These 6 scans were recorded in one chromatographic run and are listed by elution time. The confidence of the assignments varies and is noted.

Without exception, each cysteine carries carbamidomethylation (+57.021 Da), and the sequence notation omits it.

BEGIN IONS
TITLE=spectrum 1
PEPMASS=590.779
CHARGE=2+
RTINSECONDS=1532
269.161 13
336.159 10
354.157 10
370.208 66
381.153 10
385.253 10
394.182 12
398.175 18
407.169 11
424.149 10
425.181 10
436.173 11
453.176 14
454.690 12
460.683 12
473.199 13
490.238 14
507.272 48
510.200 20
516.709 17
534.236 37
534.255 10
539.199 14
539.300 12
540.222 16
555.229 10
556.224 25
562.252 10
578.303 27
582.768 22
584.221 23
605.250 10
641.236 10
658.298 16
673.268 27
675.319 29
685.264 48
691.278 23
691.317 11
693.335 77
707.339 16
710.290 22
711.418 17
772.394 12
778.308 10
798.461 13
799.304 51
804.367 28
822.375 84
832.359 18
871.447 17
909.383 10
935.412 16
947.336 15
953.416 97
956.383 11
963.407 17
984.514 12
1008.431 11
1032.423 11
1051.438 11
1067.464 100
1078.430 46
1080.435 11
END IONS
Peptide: INMEDAHTHI
How sure: favoured
Other contenders: INMEDAHTHL [outside chance]
Peak assignments for the leading candidate:
y2	269.161
y3	370.208
int. DAHT	425.181
int. EDAH	453.176
y4	507.272
b9-NH3²⁺	516.709
y9²⁺	534.236
y5	578.303
y6-H2O	675.319
y6	693.335
y7-H2O	804.367
y7	822.375
y8-H2O	935.412
y8	953.416
b9-NH3	1032.423
y9	1067.464

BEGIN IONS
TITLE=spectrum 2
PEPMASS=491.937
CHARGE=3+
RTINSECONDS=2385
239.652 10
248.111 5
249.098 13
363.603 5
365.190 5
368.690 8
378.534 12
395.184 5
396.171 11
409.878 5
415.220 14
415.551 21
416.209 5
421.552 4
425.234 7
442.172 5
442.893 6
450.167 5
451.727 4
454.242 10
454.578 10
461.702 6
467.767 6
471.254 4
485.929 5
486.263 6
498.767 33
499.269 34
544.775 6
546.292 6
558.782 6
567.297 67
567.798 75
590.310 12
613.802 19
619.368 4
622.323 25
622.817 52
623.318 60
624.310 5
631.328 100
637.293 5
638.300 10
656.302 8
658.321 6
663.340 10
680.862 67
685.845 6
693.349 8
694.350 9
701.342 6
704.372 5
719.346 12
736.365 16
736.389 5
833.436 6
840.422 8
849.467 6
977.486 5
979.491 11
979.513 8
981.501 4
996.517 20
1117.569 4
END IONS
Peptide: no peptide assigned

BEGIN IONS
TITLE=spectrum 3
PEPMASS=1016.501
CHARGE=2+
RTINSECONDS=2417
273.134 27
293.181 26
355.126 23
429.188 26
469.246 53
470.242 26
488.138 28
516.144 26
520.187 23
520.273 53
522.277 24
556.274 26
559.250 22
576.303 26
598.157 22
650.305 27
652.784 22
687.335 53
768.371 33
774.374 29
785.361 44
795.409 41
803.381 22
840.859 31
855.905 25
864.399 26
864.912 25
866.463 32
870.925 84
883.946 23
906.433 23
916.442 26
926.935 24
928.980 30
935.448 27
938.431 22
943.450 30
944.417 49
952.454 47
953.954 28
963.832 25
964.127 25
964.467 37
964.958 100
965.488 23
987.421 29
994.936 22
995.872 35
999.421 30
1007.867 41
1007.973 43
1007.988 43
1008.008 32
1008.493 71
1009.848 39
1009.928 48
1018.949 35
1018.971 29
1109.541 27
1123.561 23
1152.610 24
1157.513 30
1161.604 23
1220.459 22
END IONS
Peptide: YKVEFQQNLNHYYTGK
How sure: uncertain
Peak assignments:
b4	520.273
y6	768.371
b12-NH3²⁺	774.374
b6	795.409
b13-NH3²⁺	855.905
y14²⁺	870.925
b7-NH3	906.433
b15²⁺	943.450
prec-NH3²⁺	1007.988
prec-NH3²⁺+i	1008.493
y9	1109.541

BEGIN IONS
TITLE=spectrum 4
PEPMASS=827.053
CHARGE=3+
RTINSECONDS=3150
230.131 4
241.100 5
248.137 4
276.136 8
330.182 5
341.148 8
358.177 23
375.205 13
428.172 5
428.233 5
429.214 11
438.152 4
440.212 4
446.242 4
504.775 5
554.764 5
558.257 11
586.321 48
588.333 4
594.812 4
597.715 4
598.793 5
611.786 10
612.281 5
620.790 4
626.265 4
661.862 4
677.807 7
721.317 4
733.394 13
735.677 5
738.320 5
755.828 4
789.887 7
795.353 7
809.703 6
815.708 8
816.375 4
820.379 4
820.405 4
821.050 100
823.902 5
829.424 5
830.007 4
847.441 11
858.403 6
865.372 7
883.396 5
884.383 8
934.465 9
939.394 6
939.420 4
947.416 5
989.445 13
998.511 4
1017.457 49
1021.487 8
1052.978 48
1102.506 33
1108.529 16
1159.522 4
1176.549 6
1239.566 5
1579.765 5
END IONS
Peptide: QFVAGCTHPE(me)VMNSSNFPSDIK
How sure: uncertain
Peak assignments:
a2	248.137
b2	276.136
b3-NH3	358.177
b3	375.205
b4-H2O	428.233
b4-NH3	429.214
b4	446.242
y10²⁺	554.764
b11-H2O²⁺	611.786
b11-NH3²⁺	612.281
b11²⁺	620.790
b12-NH3²⁺	677.807
y14²⁺	789.887
y7	820.405
prec-H2O³⁺	821.050
y15²⁺	858.403
b8-H2O	883.396
b8-NH3	884.383
y18²⁺	1017.457
b19²⁺	1052.978
y20²⁺	1102.506
y10	1108.529
y11	1239.566

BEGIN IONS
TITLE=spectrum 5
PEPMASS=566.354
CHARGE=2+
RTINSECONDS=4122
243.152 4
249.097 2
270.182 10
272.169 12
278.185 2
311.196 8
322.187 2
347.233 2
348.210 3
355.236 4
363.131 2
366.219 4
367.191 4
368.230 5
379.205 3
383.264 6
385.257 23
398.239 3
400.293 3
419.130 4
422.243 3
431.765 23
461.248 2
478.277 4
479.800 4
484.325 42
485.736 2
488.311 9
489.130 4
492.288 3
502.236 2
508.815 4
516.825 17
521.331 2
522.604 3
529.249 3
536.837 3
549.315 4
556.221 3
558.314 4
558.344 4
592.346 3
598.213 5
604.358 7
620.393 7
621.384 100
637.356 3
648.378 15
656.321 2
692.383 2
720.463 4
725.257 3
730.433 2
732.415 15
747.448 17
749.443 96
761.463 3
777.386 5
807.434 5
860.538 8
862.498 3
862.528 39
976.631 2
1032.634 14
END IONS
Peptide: VGLLQHVLPR
How sure: secure
Mods: none
Intensity explained: 79%
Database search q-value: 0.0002
Peptide ends: one end was not made by the enzyme
Peak assignments:
b3	270.182
y2	272.169
y5²⁺	311.196
int. LLQ	355.236
y3-NH3	368.230
b4	383.264
y3	385.257
y7²⁺	431.765
int. LQHV	478.277
y8-NH3²⁺	479.800
y4	484.325
y8²⁺	488.311
y9²⁺	516.825
y5-NH3	604.358
a6	620.393
y5	621.384
b6	648.378
b7-NH3	730.433
y6-NH3	732.415
b7	747.448
y6	749.443
b8	860.538
y7	862.528
y9	1032.634

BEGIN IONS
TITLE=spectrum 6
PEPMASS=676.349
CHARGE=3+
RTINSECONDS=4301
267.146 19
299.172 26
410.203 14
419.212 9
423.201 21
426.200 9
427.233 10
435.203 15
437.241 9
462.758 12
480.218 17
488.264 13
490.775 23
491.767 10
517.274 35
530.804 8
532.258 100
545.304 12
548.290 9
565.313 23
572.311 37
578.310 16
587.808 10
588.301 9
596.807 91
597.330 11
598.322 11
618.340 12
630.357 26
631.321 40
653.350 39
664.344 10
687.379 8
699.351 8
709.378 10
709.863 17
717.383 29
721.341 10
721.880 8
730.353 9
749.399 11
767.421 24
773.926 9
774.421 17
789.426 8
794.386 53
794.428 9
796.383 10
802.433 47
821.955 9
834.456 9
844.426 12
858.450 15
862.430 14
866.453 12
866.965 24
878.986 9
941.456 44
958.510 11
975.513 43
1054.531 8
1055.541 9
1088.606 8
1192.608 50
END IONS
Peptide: FFQGLQIPDGGVHIVGGER via the M+1 peak
How sure: probable
Mods: none
Intensity explained: 43%
Peak assignments:
a2	267.146
int. QGL	299.172
b3	423.201
int. PDGGV	426.200
int. QGLQ	427.233
b4	480.218
y10²⁺	490.775
y5	517.274
y11²⁺	548.290
y12-H2O²⁺	587.808
y12-NH3²⁺	588.301
y12²⁺	596.807
y6	630.357
y13²⁺	653.350
y14²⁺	717.383
y7-H2O	749.399
y7	767.421
y15²⁺	773.926
y15²⁺+i	774.421
y16²⁺	802.433
b7	834.456
y17²⁺	866.453
y12	1192.608

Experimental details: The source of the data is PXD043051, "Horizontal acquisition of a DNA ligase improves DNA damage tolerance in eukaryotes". This sample is of Adineta vaga origin. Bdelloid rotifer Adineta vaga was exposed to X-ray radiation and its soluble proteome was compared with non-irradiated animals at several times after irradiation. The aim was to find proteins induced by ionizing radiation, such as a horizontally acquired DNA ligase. The digestion used trypsin. Tandem mass spectra were obtained on timsTOF Pro.